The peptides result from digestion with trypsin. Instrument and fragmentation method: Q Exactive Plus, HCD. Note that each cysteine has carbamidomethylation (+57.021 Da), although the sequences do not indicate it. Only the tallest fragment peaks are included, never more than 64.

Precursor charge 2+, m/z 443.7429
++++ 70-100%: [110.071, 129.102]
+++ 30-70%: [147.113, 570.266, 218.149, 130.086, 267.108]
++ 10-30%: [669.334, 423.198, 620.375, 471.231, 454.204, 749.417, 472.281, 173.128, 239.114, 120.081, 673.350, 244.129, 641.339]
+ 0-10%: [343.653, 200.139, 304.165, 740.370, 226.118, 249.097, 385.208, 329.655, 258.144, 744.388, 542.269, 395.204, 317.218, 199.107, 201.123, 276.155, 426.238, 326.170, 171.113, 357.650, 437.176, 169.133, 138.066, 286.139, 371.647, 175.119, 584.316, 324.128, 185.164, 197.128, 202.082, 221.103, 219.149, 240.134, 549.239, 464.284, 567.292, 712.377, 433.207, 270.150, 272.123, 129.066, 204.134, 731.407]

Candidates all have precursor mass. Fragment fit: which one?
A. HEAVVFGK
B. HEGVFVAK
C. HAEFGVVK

B, i.e. HEGVFVAK. b and y ions matched to peaks: 6 for A, 12 for B and 3 for C.

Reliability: high
Annotated peaks: 110.071: imm(H), 120.081: imm(F), 129.102: y(1)-H2O, 130.086: y(1)-NH3, 147.113: y(1), 171.113: internal VA, 200.139: y(2)-H2O, 201.123: y(2)-NH3, 218.149: y(2), 239.114: a(2), 249.097: b(2)-H2O, 267.108: b(2), 286.139: internal EGV, 304.165: internal GVF, 317.218: y(3), 324.128: b(3), 395.204: a(4), 423.198: b(4), 433.207: internal EGVF, 464.284: y(4), 542.269: a(5), 570.266: b(5), 620.375: y(6), 641.339: a(6), 669.334: b(6), 712.377: a(7), 731.407: y(7)-H2O, 740.370: b(7), 749.417: y(7)
Probable co-eluting peptide: KNNNLASNPVEK [z=3] - 276.155: y(2), 471.231: b(4), 584.316: b(5), 673.350: y(6), 744.388: y(7)